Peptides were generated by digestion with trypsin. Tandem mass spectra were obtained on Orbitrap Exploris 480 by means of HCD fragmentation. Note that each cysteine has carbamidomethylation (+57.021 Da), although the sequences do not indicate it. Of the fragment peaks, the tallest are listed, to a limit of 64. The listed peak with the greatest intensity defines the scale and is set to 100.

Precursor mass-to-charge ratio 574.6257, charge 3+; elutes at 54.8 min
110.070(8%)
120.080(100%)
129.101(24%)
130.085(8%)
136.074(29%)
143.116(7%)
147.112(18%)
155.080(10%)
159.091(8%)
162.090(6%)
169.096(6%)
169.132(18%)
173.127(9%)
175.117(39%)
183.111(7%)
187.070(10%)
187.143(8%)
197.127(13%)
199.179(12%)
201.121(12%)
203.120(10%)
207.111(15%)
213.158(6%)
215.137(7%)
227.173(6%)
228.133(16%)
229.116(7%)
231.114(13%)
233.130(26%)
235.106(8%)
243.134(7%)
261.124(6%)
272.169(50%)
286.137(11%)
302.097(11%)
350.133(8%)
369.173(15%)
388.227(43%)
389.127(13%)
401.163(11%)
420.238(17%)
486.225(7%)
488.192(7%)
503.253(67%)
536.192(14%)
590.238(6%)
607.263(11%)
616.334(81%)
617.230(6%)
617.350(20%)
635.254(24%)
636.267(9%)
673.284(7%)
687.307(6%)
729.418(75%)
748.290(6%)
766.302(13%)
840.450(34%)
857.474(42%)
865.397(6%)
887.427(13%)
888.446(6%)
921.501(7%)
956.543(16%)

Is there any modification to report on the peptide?
Modifications to report: none.

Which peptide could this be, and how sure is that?
1) FSDGEVMVQLLDNVR (secure)

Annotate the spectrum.
175.12 y1 +R, 388.23 y3 +NV, 503.25 y4 +D, 616.33 y5 +L, 729.42 y6 +L, 857.47 y7 +Q, 956.54 y8 +V, 235.11 b2 +FS, 350.13 b3 +D, 536.19 b5 +GE, 635.25 b6 +V, 766.30 b7 +M, 486.23 y4-NH3, 840.45 y7-NH3, 420.24 y7-H2O^2+, 748.29 b7-H2O, 207.11 a2, 607.26 a6, 187.07 int. GE, 199.18 int. LL-CO, 201.12 int. EV-CO, 203.12 int. VM-CO, 227.17 int. LL, 228.13 int. VQ, 229.12 int. EV, 231.11 int. VM, 286.14 int. GEV, 302.10 int. DGE, 389.13 int. SDGE, 401.16 int. DGEV, 120.08 imm(F)

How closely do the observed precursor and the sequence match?
m/z calculated: 574.6224. Resulting error: +5.7 ppm.

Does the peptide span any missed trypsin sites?
There are none.

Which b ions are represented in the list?
b2, b3, b5, b6 and b7.

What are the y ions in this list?
y1, y3, y4, y5, y6, y7 and y8.